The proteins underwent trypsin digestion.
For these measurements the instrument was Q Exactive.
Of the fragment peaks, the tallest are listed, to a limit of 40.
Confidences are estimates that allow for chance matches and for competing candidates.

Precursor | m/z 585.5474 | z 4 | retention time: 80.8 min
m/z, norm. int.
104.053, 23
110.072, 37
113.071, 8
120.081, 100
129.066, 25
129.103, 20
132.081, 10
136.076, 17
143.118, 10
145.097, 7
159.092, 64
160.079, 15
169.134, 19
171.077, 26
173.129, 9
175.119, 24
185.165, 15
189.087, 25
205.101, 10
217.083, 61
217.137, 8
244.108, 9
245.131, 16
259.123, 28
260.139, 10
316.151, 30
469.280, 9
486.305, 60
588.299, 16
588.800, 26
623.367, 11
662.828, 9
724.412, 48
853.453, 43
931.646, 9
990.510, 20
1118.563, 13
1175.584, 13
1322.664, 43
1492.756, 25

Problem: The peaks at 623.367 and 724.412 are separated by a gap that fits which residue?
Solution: The gap equals 101.045 and corresponds to threonine (T), which has a residue mass of 101.048.

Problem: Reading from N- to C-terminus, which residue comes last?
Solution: R, that is, arginine.

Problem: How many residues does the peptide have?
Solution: It has 21 residues.

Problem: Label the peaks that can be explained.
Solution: {"y1 +R": 175.119, "y4 +PTL": 486.305, "y5 +H": 623.367, "y6 +T": 724.412, "y7 +E": 853.453, "y8 +H": 990.510, "y10 +GA": 1118.563, "y11 +G": 1175.584, "y11^2+": 588.299, "y12 +F": 1322.664, "y14 +GL": 1492.756, "b2 +TD": 217.083, "b3 +V": 316.151, "y4-NH3": 469.280, "a2": 189.087, "int. GA": 129.066, "int. LM-CO": 217.137, "int. WG": 244.108, "int. LM": 245.131, "immonium M": 104.053, "immonium H": 110.072, "immonium F": 120.081, "immonium W": 159.092}

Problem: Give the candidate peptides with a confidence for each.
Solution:
  TDVLMTWGLFGGAHETHPTLR: very strong

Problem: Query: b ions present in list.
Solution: b2 and b3.

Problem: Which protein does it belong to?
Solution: Lipoprotein (HMPREF9195_01508, A0AA87NQS1, Treponema medium), residues 127 to 147.

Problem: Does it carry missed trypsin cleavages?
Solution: No missed cleavages.

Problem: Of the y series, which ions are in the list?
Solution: y1, y4, y5, y6, y7, y8, y10, y11, y12 and y14.